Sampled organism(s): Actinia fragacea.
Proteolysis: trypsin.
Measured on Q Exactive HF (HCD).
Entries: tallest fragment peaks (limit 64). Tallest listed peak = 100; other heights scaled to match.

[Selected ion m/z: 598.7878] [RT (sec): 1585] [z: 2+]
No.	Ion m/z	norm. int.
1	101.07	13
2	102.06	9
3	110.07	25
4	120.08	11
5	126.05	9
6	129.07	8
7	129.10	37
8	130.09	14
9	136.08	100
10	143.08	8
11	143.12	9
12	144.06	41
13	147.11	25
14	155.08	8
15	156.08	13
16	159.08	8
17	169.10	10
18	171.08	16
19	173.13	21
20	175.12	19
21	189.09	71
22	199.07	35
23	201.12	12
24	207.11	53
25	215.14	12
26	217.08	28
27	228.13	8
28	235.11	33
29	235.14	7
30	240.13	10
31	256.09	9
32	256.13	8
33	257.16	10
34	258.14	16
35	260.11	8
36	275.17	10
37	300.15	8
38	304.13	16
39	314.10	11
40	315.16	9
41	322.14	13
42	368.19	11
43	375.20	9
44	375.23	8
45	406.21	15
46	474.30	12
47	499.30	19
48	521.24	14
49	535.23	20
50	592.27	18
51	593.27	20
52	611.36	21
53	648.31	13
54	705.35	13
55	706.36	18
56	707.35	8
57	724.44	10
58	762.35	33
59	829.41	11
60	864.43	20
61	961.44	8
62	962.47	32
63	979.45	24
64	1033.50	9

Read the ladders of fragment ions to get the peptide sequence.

The precursor at m/z 598.7878, charge 2+, has a neutral mass of 1195.561 Da.

y series read C-terminus first; origin at water plus a proton (19.018):
y1 147.11: +128.09 = K
y3 375.20: +228.09 = a mass that would fit M + P, or N + N
y4 535.23: +160.03 = C(+57.02)
y5 648.31: +113.08 = L/I
y6 762.35: +114.04 = N
y8 962.47: +200.12 = a mass that would fit L/I + S, or T + V
y9 1033.50: +71.03 = A
Intact peptide (MH+) less the final y ion: 163.07 = Y

b series, N-terminal end first, starting from the mass of a proton (1.007):
b2 235.11: +234.10 = a mass that would fit A + Y, or F + S, or H + P
b3 322.14: +87.03 = S

Across the two ladders, b 322.14 to the complement of y 762.35: 113.09 = L/I

That gives YASLNLC(cam)[228.09 Da]K; these steps do not settle the rest. L = Leu or Ile.

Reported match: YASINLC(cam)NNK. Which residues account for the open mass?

- NN: calculated 228.086, observed 228.09
Peptide mass: 1195.566 Da (calculated).

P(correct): 0.99
Fragment matches: y1 at 147.11; y3 at 375.20; y4 at 535.23; y5 at 648.31; y6 at 762.35; y8 at 962.47; y9 at 1033.50; b2 at 235.11; b3 at 322.14; y1-H2O at 129.10; y1-NH3 at 130.09; b3-H2O at 304.13; a2 at 207.11; int. SIN at 315.16; imm(Y) at 136.08